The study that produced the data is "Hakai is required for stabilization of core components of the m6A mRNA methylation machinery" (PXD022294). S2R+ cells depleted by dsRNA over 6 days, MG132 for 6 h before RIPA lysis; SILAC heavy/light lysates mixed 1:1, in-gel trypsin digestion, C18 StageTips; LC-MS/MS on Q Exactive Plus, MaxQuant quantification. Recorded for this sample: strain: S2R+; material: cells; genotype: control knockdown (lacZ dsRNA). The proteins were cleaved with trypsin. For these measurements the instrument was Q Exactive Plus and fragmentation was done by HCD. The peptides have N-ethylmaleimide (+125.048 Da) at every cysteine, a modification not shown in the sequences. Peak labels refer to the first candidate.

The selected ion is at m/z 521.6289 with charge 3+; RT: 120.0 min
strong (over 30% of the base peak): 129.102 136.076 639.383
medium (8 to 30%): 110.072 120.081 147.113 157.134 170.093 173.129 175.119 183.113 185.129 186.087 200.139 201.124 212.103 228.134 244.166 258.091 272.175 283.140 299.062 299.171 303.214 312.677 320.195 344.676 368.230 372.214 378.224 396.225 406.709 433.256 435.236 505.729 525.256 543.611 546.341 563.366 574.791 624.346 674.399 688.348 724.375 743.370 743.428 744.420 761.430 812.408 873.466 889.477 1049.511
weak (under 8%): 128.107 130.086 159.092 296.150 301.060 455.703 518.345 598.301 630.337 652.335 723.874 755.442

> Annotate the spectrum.
ion	m/z
y1 +K	147.11
y2 +P	244.17
y6	639.38
y6²⁺	320.20
y8 +SY	889.48
b3 +RLY	433.26
b4 +L	546.34
b5 +Q	674.40
b6 +S	761.43
y1-H2O	129.10
y1-NH3	130.09
b6-H2O²⁺	372.21
a4	518.35
int. PNA	283.14
int. NAL	299.17
int. PNAL	396.23
imm(Y)	136.08

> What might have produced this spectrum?
RLYLQSYPNALPK
Match probability: 99%

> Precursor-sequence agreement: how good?
Computed m/z 521.6278, giving +2.1 ppm error.